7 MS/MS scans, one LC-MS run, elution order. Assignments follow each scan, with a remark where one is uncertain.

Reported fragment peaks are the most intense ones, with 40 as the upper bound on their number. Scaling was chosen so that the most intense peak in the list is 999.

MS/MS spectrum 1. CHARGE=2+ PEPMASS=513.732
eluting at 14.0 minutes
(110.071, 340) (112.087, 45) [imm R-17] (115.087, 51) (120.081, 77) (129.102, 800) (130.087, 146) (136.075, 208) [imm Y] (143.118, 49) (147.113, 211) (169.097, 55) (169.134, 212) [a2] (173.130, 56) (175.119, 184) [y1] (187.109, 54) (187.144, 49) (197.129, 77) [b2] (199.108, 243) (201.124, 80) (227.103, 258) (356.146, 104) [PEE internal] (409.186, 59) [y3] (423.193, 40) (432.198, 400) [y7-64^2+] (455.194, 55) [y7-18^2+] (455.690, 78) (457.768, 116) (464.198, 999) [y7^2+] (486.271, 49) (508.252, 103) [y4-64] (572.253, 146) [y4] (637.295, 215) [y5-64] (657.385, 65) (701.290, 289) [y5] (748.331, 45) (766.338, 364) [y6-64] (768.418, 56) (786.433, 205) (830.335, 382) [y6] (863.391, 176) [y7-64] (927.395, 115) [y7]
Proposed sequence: VPEEYSM(ox)R
ID confidence: secure
Theoretical neutral mass: 1025.4488 Da; Explained intensity: 57%; Backbone bonds with an ion: 6 of 7; Stretches of unproven order: S6-M7

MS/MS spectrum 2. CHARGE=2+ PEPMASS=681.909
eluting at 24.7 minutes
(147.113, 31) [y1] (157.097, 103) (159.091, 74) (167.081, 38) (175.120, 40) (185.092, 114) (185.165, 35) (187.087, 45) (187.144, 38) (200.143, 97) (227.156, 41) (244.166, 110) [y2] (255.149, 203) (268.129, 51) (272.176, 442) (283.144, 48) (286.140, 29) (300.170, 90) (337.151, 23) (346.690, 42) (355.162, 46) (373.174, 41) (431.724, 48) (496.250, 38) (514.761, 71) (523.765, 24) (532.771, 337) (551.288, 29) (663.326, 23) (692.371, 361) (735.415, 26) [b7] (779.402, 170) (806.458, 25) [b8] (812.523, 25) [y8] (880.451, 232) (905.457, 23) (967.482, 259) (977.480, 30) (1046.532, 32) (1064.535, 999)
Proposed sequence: SLNHVAIASILPK
ID confidence: probable
Theoretical neutral mass: 1361.8031 Da; Explained intensity: 5%; Backbone bonds with an ion: 5 of 12; Stretches of unproven order: S1-V5, A6-I7, S9-L11

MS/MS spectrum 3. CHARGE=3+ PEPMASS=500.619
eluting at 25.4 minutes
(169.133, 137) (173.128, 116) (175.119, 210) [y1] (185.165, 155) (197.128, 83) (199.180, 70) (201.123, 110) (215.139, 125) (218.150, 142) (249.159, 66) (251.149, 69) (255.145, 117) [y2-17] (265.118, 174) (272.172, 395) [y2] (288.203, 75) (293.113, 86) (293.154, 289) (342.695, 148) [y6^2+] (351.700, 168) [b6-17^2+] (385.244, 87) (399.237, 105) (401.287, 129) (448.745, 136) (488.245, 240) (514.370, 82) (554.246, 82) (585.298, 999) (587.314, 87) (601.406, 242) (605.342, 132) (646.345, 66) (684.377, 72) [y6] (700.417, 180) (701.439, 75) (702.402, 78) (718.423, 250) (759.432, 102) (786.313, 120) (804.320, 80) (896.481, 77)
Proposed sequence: VQLLQHPVQGQPR
ID confidence: favoured
Close rivals: TERPRPNTFIIR (outside chance)

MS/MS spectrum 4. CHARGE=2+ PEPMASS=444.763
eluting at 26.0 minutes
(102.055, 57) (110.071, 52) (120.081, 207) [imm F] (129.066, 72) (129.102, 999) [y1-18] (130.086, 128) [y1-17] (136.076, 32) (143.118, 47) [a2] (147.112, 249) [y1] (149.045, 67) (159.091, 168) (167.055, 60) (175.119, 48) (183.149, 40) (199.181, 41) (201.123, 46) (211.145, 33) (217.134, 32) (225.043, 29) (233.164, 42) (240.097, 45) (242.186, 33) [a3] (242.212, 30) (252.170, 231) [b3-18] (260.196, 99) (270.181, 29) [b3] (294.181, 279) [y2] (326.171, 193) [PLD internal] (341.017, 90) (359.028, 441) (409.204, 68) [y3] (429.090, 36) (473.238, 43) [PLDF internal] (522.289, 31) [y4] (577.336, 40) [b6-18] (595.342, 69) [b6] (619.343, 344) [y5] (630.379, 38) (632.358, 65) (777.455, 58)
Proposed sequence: AVVPLDFK
ID confidence: secure
Theoretical neutral mass: 887.5117 Da; Explained intensity: 63%; Backbone bonds with an ion: 5 of 7; Stretches of unproven order: A1-V3

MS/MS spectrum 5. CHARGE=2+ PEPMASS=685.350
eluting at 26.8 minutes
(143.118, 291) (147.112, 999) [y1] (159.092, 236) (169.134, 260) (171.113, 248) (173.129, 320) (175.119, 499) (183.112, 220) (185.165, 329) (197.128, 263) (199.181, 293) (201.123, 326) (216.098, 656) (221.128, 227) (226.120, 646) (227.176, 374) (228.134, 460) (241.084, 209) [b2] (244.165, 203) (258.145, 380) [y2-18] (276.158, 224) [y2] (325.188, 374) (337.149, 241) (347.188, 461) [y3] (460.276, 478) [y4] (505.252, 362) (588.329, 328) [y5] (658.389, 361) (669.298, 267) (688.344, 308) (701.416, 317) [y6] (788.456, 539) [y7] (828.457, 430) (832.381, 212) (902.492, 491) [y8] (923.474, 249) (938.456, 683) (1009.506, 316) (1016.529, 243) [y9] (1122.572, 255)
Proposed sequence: (pyro)-QELNNSLQLAEK
ID confidence: secure
Theoretical neutral mass: 1368.6885 Da; Explained intensity: 32%; Backbone bonds with an ion: 10 of 11; Stretches of unproven order: Q1-E2

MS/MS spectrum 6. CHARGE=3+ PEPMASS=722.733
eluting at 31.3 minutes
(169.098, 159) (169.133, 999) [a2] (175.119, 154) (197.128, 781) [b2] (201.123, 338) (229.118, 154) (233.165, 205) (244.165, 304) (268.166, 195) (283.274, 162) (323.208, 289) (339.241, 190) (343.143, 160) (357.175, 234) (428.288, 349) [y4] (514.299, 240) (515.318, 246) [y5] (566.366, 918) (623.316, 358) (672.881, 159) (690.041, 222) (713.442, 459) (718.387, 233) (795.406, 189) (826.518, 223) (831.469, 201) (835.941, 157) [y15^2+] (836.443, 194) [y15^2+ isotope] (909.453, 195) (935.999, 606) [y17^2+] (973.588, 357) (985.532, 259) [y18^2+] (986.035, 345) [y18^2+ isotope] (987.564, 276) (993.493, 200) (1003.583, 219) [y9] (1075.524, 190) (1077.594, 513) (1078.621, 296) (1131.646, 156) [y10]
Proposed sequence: VPVSLSSDHLQFDLLSPAIK
ID confidence: probable
Theoretical neutral mass: 2165.1732 Da; Explained intensity: 36%; Backbone bonds with an ion: 7 of 19; Stretches of unproven order: V1-P2, S4-L5, S6-L10, F12-L15, P17-K20
Probably mixed in: C(pam)PAPELLGGPSVFLFPPKPK (3+, m/z 722.40): y2 244.165, b3 343.143, y5 566.366, b7 795.406, y7 826.518, b9 909.453, y8 973.588

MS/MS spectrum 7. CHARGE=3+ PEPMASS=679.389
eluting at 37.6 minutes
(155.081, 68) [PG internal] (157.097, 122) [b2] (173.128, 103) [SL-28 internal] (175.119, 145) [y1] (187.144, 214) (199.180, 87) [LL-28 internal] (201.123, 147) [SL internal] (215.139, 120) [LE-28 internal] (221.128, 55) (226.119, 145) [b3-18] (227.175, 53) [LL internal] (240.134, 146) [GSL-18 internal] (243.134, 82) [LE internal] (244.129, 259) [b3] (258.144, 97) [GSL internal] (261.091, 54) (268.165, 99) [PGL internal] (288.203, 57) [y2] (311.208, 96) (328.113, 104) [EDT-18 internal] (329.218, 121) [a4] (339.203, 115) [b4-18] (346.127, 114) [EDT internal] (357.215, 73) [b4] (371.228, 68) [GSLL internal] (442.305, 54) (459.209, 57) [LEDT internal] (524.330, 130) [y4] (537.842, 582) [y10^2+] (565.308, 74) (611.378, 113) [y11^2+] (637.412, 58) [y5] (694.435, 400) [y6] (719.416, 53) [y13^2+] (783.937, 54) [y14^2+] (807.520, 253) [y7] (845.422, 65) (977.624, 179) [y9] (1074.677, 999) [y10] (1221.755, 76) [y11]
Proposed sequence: VGSLLEDTFPGLLGLHVLR
ID confidence: secure
Theoretical neutral mass: 2035.1466 Da; Explained intensity: 90%; Backbone bonds with an ion: 14 of 18; Stretches of unproven order: V1-G2, D7-T8, G11-L12, H16-V17

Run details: The peptides come from proteins digested with trypsin. Fragmentation was carried out by HCD, with Orbitrap Exploris 240 as the instrument.